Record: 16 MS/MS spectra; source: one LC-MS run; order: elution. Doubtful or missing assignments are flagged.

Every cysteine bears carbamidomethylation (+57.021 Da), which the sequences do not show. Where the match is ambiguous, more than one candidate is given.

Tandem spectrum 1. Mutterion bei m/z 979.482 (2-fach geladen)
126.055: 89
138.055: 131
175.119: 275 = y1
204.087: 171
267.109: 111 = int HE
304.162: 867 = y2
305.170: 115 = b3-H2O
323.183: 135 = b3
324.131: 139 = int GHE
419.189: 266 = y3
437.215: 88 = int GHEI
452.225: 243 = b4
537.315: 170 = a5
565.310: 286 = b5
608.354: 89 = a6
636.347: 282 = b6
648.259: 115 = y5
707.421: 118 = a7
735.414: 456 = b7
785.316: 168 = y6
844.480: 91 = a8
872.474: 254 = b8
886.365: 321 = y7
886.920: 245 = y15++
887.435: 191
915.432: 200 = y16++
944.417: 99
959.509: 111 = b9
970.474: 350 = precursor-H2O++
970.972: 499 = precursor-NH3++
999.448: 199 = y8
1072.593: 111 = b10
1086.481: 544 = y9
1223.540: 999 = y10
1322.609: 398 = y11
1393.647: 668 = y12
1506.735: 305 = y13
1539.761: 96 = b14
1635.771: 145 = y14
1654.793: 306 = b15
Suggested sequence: KGHEIAVHSITHNDDER (very high)
Mods: none
Elemental formula: C81H128N28O29
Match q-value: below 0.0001

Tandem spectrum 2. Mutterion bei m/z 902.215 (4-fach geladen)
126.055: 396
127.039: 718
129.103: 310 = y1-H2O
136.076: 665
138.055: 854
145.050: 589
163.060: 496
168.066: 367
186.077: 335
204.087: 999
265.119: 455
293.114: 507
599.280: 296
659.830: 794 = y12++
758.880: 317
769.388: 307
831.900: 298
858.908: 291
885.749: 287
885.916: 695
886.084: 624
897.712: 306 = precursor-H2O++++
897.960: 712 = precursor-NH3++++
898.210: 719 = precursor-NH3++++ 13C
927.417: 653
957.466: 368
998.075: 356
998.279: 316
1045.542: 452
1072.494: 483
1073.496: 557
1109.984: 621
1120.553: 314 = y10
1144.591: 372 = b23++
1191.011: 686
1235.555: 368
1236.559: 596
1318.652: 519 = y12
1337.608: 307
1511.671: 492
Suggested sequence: EMPGQPKPAQSVQASKPVAAALTPTSSDLNDQITK (low)
Probably mixed in: YESSTYDSTGLSSYSR (2+, m/z 901.89): 293.114 (b2), 599.280 (y5), 769.388 (y7), 957.466 (y9), 1072.494 (y10), 1235.555 (y11)

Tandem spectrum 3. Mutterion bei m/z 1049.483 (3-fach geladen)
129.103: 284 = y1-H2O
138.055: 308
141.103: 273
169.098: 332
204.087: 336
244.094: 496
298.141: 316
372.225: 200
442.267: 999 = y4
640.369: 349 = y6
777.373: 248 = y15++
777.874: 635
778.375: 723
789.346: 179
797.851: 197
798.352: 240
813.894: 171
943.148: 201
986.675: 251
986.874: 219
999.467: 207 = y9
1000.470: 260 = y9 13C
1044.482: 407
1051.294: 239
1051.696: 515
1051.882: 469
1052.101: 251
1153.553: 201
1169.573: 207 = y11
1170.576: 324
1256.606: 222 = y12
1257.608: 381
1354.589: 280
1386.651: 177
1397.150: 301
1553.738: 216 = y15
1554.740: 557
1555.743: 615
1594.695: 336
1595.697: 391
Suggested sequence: SKENSGTTGSEIDSEAPAESGLEDDPTPPTK (low)

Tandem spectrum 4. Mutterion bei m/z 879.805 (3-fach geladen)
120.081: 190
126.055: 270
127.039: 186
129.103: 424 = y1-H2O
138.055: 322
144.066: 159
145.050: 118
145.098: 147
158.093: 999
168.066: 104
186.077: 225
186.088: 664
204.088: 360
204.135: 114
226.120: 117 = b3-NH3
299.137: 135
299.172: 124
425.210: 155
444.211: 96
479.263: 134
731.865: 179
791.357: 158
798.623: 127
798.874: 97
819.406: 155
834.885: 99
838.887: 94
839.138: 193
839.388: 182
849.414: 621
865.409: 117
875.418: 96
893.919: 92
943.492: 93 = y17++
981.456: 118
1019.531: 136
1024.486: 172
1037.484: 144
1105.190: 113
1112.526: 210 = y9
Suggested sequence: GGKPITPTPPVAAPQLPTDEHKEEK (low)

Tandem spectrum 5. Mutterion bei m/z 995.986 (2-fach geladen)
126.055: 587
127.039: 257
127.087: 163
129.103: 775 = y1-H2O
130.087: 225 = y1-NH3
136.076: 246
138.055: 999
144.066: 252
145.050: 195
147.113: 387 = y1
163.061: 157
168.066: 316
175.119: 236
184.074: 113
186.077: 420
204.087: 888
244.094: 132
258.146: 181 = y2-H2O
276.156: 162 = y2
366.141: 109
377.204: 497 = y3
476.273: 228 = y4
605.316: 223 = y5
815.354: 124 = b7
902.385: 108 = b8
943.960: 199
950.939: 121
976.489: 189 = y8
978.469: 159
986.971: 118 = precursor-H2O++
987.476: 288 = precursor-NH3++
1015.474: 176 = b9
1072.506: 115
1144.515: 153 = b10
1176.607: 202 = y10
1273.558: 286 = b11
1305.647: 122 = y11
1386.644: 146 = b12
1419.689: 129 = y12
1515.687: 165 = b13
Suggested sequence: KANEENESIEEIEVTEK (very high)
Mods: none
Elemental formula: C82H135N21O36
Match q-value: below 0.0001

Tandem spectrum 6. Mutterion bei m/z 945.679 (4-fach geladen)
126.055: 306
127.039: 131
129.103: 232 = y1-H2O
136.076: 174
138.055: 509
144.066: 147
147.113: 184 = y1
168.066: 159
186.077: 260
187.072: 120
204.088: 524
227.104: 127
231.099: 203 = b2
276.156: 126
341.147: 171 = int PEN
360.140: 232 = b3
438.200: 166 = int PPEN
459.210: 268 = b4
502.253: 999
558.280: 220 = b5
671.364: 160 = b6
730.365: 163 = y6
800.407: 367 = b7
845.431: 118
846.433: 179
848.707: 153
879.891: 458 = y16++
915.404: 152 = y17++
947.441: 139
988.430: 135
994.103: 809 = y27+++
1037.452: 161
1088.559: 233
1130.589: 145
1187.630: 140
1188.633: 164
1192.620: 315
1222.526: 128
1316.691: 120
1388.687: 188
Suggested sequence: TEEVVIEPPENPETQEEAPQDDSGADDKPEEEVK (high)
Mods: none
Elemental formula: C157H243N39O69
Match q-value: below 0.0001

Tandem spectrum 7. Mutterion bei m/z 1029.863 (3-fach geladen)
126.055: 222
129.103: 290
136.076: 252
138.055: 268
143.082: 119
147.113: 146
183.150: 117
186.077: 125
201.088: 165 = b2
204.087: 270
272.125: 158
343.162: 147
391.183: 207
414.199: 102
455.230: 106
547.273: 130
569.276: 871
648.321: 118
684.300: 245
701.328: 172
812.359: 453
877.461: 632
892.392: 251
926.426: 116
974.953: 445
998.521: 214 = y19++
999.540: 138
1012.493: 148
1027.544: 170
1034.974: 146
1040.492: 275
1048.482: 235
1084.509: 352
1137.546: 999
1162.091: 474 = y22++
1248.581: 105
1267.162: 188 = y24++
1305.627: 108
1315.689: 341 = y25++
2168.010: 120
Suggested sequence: AEEQPPLPETPPAPAPPARPEELEPGSQR (low)
Probably mixed in: AAEAAQSAYYDPNRPQTAYVPPPYNDQPPTYQESTSK (4+, m/z 1029.73): 143.082 (b2), 147.113 (y1), 272.125 (b3), 343.162 (b4), 414.199 (b5), 1040.492 (y9), 1137.546 (y10), 2168.010 (b20)

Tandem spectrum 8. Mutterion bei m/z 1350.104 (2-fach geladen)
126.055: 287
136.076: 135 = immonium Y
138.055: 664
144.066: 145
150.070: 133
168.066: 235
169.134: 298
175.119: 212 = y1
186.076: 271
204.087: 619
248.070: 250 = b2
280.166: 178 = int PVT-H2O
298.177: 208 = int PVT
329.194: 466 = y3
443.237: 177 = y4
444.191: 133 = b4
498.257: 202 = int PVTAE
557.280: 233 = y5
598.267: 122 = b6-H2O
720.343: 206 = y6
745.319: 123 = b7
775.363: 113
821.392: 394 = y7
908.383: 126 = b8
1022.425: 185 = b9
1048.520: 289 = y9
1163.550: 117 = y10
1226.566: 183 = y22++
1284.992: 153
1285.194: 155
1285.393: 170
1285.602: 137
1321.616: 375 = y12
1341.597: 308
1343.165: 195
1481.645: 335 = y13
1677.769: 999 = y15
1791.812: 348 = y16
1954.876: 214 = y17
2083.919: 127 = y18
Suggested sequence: SCPVTAEYNPVCGTDNITYNNPGR (very high)
Mods: only the fixed ones
Elemental formula: C112H171N33O41S2
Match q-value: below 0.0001

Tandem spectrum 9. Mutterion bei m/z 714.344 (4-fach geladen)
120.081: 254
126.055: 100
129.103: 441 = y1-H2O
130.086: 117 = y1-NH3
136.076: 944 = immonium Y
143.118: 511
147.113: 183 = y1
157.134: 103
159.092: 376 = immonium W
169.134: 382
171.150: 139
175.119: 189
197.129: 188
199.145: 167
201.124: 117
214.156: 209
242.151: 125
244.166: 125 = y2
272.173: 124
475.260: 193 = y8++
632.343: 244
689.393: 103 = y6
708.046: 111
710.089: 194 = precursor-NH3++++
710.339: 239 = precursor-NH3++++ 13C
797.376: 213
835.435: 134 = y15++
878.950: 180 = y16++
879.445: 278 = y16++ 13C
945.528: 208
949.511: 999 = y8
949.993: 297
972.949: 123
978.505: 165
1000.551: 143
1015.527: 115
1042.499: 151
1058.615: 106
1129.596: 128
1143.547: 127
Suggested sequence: WMADHTENLSGTTAQYVPYSTTRPK (high)
Mods: none
Elemental formula: C125H188N34O41S
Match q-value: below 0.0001

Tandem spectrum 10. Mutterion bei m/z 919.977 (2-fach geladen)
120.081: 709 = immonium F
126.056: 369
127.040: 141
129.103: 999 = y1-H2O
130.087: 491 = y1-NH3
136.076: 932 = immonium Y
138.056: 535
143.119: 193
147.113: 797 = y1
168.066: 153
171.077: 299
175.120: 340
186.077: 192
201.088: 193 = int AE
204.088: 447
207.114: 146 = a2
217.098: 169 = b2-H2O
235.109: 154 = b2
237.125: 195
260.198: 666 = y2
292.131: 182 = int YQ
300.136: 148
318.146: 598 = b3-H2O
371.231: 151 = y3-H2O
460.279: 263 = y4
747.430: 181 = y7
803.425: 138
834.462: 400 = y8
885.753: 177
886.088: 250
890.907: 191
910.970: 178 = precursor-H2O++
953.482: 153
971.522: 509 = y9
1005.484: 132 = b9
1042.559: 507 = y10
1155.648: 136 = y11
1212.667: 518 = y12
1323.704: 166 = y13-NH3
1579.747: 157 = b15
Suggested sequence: FSTYQGLAHSSSIAELK (very high)
Mods: none
Elemental formula: C82H127N21O27
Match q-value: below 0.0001

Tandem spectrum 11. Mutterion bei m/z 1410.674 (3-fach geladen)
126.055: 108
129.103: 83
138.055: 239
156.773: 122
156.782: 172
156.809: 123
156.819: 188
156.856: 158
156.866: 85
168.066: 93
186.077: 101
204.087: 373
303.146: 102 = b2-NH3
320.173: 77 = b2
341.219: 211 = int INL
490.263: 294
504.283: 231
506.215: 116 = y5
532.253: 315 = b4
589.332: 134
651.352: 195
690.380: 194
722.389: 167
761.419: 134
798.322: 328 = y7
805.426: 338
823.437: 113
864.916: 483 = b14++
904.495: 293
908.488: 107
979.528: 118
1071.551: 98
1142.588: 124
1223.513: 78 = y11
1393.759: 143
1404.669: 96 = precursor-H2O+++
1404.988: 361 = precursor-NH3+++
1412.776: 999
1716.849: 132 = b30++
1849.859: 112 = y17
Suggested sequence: YRPDEQPSLRPHHDSSTYTINLALNTPNVDYEGGGCR (low)

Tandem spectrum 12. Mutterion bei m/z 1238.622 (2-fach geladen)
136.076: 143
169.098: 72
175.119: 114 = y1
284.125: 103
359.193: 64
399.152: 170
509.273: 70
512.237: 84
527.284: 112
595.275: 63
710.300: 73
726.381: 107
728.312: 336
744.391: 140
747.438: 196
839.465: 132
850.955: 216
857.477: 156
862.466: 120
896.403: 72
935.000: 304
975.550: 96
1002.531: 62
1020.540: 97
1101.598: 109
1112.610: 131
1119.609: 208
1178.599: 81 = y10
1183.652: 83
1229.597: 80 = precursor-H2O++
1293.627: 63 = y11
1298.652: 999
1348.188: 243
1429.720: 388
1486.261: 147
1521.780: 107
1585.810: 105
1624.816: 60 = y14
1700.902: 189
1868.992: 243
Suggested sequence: ETVEQHQAFIDAGSDFVQWIR (low)
Probably mixed in: GSITSVQAIYVPADDLTDPAPATTFAHLDATTVLSR (3+, m/z 1238.98): 359.193 (b4), 744.391 (b8), 747.438 (y7), 857.477 (b9), 862.466 (y8), 975.550 (y9), 1020.540 (b10), 1112.610 (y10), 1119.609 (b11), 1700.902 (y16), 1868.992 (y18)

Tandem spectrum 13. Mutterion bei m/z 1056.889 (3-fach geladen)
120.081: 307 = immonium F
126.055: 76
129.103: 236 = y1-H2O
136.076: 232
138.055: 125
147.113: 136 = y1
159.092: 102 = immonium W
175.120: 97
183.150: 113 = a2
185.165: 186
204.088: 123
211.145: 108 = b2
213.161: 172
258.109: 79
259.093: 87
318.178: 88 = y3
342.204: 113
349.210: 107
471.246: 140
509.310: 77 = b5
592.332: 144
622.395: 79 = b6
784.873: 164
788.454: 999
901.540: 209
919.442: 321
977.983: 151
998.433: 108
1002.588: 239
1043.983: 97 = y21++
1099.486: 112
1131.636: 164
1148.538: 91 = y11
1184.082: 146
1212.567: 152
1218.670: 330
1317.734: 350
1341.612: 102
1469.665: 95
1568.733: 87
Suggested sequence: LPLGQLLAEFPNSPSGGGWVHSVSFSADGNK (low)

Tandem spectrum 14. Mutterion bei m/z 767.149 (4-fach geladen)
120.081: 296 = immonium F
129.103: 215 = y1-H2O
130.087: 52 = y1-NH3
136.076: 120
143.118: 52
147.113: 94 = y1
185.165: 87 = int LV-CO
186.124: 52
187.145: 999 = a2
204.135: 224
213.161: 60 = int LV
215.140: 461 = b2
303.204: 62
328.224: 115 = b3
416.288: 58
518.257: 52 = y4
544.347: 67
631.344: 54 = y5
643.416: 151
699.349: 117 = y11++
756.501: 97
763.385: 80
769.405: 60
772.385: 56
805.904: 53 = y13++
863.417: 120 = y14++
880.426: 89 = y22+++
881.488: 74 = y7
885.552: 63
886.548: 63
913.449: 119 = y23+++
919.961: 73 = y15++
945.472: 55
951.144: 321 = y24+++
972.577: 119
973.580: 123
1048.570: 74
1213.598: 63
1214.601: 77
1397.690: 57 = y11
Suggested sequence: TLLVVSHDQSFLDNVCNEIIHLDQQK (high)
Mods: only the fixed ones
Elemental formula: C133H213N37O44S
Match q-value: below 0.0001

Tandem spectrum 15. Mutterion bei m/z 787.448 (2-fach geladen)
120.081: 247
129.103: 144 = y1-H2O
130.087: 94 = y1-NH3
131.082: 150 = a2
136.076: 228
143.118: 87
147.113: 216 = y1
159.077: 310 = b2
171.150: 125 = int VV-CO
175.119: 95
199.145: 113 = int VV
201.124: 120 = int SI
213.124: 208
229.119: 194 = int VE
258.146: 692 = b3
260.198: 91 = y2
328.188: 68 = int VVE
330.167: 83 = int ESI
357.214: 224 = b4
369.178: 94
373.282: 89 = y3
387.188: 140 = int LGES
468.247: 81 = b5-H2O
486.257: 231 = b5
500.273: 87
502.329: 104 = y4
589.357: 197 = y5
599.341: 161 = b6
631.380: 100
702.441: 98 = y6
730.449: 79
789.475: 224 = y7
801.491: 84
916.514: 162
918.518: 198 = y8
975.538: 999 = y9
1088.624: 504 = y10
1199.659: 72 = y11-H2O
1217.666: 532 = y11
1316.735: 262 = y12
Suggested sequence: SAVVELGESISELIK (very high)
Mods: none
Elemental formula: C69H120N16O25
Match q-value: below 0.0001

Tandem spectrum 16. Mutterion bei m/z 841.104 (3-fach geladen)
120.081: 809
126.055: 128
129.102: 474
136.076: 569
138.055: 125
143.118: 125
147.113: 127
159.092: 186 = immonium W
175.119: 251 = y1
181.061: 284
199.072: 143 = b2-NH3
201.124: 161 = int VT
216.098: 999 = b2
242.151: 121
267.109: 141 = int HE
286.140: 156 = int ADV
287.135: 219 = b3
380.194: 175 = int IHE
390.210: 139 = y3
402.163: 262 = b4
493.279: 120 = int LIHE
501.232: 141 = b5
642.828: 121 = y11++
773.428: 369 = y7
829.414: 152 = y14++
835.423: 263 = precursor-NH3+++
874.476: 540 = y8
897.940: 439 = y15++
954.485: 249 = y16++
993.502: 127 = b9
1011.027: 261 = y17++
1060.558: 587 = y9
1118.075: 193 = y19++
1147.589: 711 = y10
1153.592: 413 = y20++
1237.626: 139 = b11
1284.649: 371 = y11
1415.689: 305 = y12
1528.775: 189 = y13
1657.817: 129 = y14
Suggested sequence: SQADVLIHEIMHSWTGNLVTNR (very high)
Mods: none
Elemental formula: C109H173N33O34S
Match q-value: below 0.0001

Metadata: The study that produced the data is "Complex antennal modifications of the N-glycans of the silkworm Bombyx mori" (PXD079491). organism=Bombyx mori. Silkworm proteins, HILIC-enriched and trypsin-digested in solution (or gel bands in-gel digested), run on an Ultimate 3000 nano-HPLC with PepMap precolumn and a Q Exactive HF by LC-MS/MS. Conditions of this sample: extract: HILIC glycopeptide enrichment, trypsin in-solution digest. Proteolysis: trypsin. Acquisition details: instrument Q Exactive HF, fragmentation HCD.